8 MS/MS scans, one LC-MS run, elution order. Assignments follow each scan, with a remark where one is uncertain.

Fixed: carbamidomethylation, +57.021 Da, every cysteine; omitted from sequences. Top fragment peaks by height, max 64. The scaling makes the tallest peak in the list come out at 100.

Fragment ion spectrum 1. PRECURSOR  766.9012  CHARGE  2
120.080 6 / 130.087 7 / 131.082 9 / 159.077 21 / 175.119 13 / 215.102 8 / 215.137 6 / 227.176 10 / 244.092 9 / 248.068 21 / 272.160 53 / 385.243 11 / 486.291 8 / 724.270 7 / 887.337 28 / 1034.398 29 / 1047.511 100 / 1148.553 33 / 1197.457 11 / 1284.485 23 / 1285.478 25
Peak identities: y9 1047.511; y10 +T 1148.553; b2 +SA 159.077; b3 +L 272.160; b4 +L 385.243; b5 +T 486.291; y1-17 130.087; a2 131.082; LT internal 215.137; LL internal 227.176
Candidates:
#1 SALLTPAEQTSTWK (0.90)
Modified residues: none
Precursor mass error: -0.2 ppm
Share of listed intensity explained: 59%
Bond coverage: 4 of 13
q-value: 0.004
Observed mass: 1531.788 Da

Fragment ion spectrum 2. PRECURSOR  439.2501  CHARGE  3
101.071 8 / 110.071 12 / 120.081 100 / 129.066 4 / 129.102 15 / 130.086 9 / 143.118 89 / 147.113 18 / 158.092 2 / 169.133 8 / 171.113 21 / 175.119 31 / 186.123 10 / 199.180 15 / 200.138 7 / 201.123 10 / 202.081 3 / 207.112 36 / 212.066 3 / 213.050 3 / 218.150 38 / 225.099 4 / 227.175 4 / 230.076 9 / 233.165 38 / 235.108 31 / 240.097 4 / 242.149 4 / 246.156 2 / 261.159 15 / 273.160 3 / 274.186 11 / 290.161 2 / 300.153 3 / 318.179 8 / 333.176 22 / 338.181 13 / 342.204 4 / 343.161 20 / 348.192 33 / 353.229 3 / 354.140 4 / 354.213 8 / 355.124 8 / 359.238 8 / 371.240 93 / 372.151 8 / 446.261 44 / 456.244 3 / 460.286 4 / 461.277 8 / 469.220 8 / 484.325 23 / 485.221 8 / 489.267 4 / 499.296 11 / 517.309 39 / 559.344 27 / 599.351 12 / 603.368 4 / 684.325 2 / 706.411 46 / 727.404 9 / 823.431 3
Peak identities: y1 +R 175.119; y2 +V 274.186; y3 +P 371.240; y3(2+) 186.123; y4 +I 484.325; y5 +D 599.351; y6 +Q 727.404; b2 +SF 235.108; b3 +I 348.192; b4 +I 461.277; y1-17 158.092; y3-18 353.229; y3-17 354.213; a2 207.112; QQD internal 372.151; Q immonium 101.071; F immonium 120.081
Candidates:
#1 SFIIQQDIPVR (0.99)
Modified residues: none
Precursor mass error: -0.8 ppm
Share of listed intensity explained: 40%
Bond coverage: 9 of 10
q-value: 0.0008
Observed mass: 1314.728 Da

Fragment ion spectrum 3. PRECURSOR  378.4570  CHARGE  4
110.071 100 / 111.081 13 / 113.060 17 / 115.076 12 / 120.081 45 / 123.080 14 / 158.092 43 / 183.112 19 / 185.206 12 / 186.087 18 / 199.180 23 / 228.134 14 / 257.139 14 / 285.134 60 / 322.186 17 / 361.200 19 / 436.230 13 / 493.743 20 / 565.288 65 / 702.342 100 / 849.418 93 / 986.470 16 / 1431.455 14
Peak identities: y2 +WR 361.200; y4 +GF 565.288; y5 +H 702.342; y6 +F 849.418; y7 +H 986.470; y7(2+) 493.743; y1-17 158.092; a2 199.180; NA internal 186.087; LN internal 228.134; HF-28 internal 257.139; HF internal 285.134; AIH internal 322.186; NAIH internal 436.230; H immonium 110.071; F immonium 120.081
Candidates:
#1 LLNAIHFHGFWR (0.90)
Modified residues: none
Precursor mass error: -0.3 ppm
Share of listed intensity explained: 87%
Bond coverage: 5 of 11
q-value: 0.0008
Observed mass: 1509.799 Da

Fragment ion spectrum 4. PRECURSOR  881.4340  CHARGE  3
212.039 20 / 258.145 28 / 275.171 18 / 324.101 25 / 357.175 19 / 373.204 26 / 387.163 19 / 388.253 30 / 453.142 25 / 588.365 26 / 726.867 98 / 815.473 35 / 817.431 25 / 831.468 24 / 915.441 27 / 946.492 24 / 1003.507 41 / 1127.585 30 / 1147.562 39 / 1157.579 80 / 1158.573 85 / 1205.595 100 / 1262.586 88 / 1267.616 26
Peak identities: y2 +QK 275.171; y3 +L 388.253; y5 +TV 588.365; y7 +GW 831.468; y8 +N[+0.9840] 946.492; y9 +G 1003.507; y11 +GS 1147.562; y12 +D 1262.586; b7 815.473; b10 +YCE 1267.616; y2-17 258.145; YCE internal 453.142
Candidates:
#1 AKQQFLVYCEIDGSGN[+0.9840]GWTVLQK (0.90)
Modified residues: deamidation on N16
Precursor mass error: -1.7 ppm
Share of listed intensity explained: 42%
Bond coverage: 10 of 22
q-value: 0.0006
Observed mass: 2641.280 Da

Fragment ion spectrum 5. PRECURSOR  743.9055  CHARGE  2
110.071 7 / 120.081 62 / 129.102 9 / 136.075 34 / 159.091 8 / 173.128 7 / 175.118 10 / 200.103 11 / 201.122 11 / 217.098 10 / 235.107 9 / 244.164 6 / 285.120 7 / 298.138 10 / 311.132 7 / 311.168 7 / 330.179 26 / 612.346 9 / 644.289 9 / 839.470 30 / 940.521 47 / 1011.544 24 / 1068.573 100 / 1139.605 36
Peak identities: y1 +R 175.118; y6 612.346; y8 +NL 839.470; y9 +T 940.521; y10 +A 1011.544; y11 +G 1068.573; y12 +A 1139.605; b2 +FS 235.107; b2-18 217.098; b3-18 330.179; SL-28 internal 173.128; AGA internal 200.103; SL internal 201.122; F immonium 120.081
Candidates:
#1 FSLAGATNLN[-17.0265]GGLLR (0.60)
#2 FSLAGATN[-17.0265]LNGGLLR (0.10)
#3 something unlisted (0.30)
Positional isomers that this scan does not fully resolve.
Observed mass: 1485.796 Da

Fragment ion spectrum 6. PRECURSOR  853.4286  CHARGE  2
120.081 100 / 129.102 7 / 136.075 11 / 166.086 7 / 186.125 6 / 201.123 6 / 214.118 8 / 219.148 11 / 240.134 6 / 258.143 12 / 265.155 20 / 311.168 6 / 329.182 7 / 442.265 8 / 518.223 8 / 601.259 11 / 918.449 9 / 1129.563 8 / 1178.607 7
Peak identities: y1 +F 166.086; y2 +V 265.155; b3 +VAS 258.143; b4 +A 329.182; b5 +L 442.265; b9 918.449; b3-18 240.134; b4-18 311.168; LS internal 201.123; PYEQ internal 518.223; F immonium 120.081; Y immonium 136.075
Candidates:
#1 VASALSPYEQTFFVF (0.90)
Modified residues: none
Precursor mass error: +1.6 ppm
Share of listed intensity explained: 77%
Bond coverage: 6 of 14
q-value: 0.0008
Observed mass: 1704.843 Da

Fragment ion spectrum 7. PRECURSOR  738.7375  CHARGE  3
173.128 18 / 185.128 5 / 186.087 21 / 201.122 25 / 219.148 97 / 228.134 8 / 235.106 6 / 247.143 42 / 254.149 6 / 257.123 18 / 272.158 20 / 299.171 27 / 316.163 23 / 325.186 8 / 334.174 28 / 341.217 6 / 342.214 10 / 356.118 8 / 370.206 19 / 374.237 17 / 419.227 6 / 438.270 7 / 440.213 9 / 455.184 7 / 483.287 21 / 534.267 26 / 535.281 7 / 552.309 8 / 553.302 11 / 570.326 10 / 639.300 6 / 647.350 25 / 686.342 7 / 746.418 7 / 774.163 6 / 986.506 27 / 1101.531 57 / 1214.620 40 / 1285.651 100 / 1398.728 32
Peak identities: y4 374.237; y5 +C 534.267; y6 +L 647.350; y7 +V 746.418; y9 +SH[+15.9949] 986.506; y10 +D 1101.531; y11 +I 1214.620; y12 +A 1285.651; y13 +I 1398.728; b2 +VF 247.143; b3 +S 334.174; b3-18 316.163; b7-17 686.342; a2 219.148; SL-28 internal 173.128; LA internal 185.128; AN internal 186.087; SL internal 201.122; NL internal 228.134; FS internal 235.106; SLA-18 internal 254.149; AAN internal 257.123; SLA internal 272.158; ANL internal 299.171; NLI internal 341.217; DSH[+15.9949] internal 356.118; LAAN internal 370.206; FSLA internal 419.227; DSH[+15.9949]V internal 455.184
Candidates:
#1 VFSLAANLIAIDSH[+15.9949]VLCGAVK (0.75)
#2 something unlisted (0.25)
Observed mass: 2213.191 Da

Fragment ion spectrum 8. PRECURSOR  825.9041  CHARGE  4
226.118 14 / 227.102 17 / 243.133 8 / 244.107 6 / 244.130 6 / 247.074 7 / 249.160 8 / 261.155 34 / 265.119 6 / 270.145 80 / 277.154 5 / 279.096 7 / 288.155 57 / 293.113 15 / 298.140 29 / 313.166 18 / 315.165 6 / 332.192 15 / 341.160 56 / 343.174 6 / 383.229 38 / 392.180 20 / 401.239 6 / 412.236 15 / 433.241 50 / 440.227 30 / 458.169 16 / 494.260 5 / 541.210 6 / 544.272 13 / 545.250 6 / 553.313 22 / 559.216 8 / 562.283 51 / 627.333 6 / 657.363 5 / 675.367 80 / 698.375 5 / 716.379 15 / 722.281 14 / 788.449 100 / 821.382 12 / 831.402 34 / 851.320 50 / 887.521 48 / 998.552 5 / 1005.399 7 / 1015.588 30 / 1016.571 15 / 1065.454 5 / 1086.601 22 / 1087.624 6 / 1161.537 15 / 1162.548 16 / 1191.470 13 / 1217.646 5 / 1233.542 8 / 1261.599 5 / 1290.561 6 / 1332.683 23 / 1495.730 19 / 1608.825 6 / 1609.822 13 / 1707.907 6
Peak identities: y2 +NK 261.155; y3 +A 332.192; y4 +T 433.241; y5 +E 562.283; y6 +L 675.367; y7 +L 788.449; y8 +V 887.521; y9 +Q 1015.588; y10 +A 1086.601; y11 +M 1217.646; y12 +D 1332.683; y13 +Y 1495.730; y14 +L 1608.825; y15 +V 1707.907; b3 +SVT 288.155; b4 +L 401.239; b6 +PE 627.333; b7 +A 698.375; y2-17 244.130; y3-17 315.165; y5-18 544.272; y5-17 545.250; y6-18 657.363; y9-17 998.552; b3-18 270.145; b4-18 383.229; b11-18 1233.542; PE internal 227.102; LE internal 243.133; GW internal 244.107; DM internal 247.074; LY-28 internal 249.160; TY internal 265.119; LY internal 277.154; YD internal 279.096; YE internal 293.113; PEA internal 298.140; PGW internal 341.160; GWV internal 343.174; LYD internal 392.180; PGWV internal 440.227; PEAC internal 458.169; PGWVL internal 553.313; PEACT internal 559.216; PGWVLY internal 716.379; PEACTY internal 722.281; y14+i 1609.822
Candidates:
#1 SVTLPEACTYEPGWVLYDMAQVLLETANK picked at isotope +2 (0.99)
Modified residues: only the fixed ones
Share of listed intensity explained: 81%
Bond coverage: 18 of 28
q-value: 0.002
Observed mass: 3299.587 Da (M+2 peak)

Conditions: The proteins were cleaved with trypsin. The instrument in this experiment was Q Exactive Plus.